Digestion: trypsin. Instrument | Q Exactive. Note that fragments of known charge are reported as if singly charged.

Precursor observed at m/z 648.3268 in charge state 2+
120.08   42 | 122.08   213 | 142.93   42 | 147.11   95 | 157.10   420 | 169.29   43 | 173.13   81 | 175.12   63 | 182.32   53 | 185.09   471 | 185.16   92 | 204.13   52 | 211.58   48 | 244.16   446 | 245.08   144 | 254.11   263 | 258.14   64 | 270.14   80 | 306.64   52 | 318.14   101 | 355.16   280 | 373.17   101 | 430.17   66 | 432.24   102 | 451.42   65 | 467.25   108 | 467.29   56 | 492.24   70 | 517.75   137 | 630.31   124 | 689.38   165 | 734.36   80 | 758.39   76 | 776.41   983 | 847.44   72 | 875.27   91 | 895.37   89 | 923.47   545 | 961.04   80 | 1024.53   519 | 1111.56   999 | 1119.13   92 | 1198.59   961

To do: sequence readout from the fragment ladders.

Taking the precursor at m/z 648.3268 with its charge of 2+, we get a neutral mass of 1294.639 Da.

y series from the C-terminal end, starting value H2O + H+ (19.018):
y1 147.11: +128.09 = K
y2 244.16: +97.05 = P
y4 432.24: +188.08 = possibly G + M, or S + T
y(n) 689.38: +257.14 = possibly E + K, or R + T
y(n) 776.41: +87.03 = S
y(n) 923.47: +147.06 = F
y(n) 1024.53: +101.06 = T
y(n) 1111.56: +87.03 = S
y(n) 1198.59: +87.03 = S
Between the last y ion and the whole peptide (MH+): 97.06 = P

b ions: N-terminus first, starting mass one proton (1.007):
b2 185.09: +184.08 = possibly P + S
b4 373.17: +188.08 = possibly G + M, or S + T

What the steps support is PSSTFS(257.14 Da)(188.08 Da)PK; they leave the rest open.

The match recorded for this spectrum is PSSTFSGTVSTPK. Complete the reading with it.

The gap of 257.14 is GTV, calculated 257.138.
The gap of 188.08 is ST, calculated 188.080.
Calculated mass 1294.640 Da; observed 1294.639 Da.

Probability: 0.99
Annotated peaks: 120.08 is imm F, 147.11 is y1, 157.10 is a2, 185.09 is b2, 244.16 is y2, 254.11 is b3-H2O, 258.14 is internal GTV, 355.16 is b4-H2O, 373.17 is b4, 432.24 is y4, 689.38 is y7, 776.41 is y8, 923.47 is y9, 1024.53 is y10, 1111.56 is y11, 1198.59 is y12